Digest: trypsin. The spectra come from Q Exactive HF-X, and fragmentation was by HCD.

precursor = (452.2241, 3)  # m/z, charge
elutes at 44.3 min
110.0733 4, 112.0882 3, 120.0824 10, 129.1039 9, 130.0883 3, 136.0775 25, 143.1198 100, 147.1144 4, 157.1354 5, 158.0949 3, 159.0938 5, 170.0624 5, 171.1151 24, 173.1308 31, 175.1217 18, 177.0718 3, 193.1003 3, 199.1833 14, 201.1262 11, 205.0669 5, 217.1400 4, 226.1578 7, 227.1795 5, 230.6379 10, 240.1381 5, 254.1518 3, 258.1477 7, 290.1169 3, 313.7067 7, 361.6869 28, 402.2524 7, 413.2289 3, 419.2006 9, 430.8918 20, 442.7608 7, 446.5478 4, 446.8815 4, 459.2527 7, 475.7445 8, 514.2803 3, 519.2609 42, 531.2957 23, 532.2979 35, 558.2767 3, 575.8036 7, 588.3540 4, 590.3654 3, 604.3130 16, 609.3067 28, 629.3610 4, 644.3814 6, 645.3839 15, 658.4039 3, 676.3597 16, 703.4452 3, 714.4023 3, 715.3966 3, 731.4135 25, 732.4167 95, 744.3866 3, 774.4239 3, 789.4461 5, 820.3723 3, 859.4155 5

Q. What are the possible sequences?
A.
- M(ox)GLSLDFDRER, probability 0.99

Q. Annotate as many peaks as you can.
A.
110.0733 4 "unassigned", 112.0882 3 "R-NH3 immonium", 120.0824 10 "F immonium", 129.1039 9 "unassigned", 130.0883 3 "unassigned", 136.0775 25 "unassigned", 143.1198 100 "unassigned", 147.1144 4 "unassigned", 157.1354 5 "unassigned", 158.0949 3 "y1-NH3+", 159.0938 5 "unassigned", 170.0624 5 "unassigned", 171.1151 24 "unassigned", 173.1308 31 "unassigned", 175.1217 18 "y1+", 177.0718 3 "a2+", 193.1003 3 "unassigned", 199.1833 14 "unassigned", 201.1262 11 "unassigned", 205.0669 5 "b2+", 217.1400 4 "unassigned", 226.1578 7 "unassigned", 227.1795 5 "unassigned", 230.6379 10 "y3++", 240.1381 5 "int GLS-H2O", 254.1518 3 "b3-CH4SO+", 258.1477 7 "int GLS", 290.1169 3 "unassigned", 313.7067 7 "unassigned", 361.6869 28 "y5++", 402.2524 7 "unassigned", 413.2289 3 "unassigned", 419.2006 9 "y6++", 430.8918 20 "prec-CH4SO+++", 442.7608 7 "unassigned", 446.5478 4 "prec-NH3+++", 446.8815 4 "prec-NH3+++ isotope", 459.2527 7 "unassigned", 475.7445 8 "y7++", 514.2803 3 "unassigned", 519.2609 42 "y8++", 531.2957 23 "unassigned", 532.2979 35 "unassigned", 558.2767 3 "unassigned", 575.8036 7 "y9++", 588.3540 4 "unassigned", 590.3654 3 "unassigned", 604.3130 16 "y10++", 609.3067 28 "unassigned", 629.3610 4 "unassigned", 644.3814 6 "unassigned", 645.3839 15 "unassigned", 658.4039 3 "unassigned", 676.3597 16 "unassigned", 703.4452 3 "unassigned", 714.4023 3 "unassigned", 715.3966 3 "unassigned", 731.4135 25 "unassigned", 732.4167 95 "unassigned", 744.3866 3 "unassigned", 774.4239 3 "unassigned", 789.4461 5 "unassigned", 820.3723 3 "y6-NH3+", 859.4155 5 "unassigned"

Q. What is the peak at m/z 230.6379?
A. The signal at m/z 230.6379 corresponds to y3++, namely the last 3 residues (RER), charge 2+.

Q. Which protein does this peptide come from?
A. Valine--tRNA ligase (valS, A0AB35FX62, Leuconostoc gelidum), residues 141 to 151; it is shared, with other genes numbering 1.

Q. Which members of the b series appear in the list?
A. b2.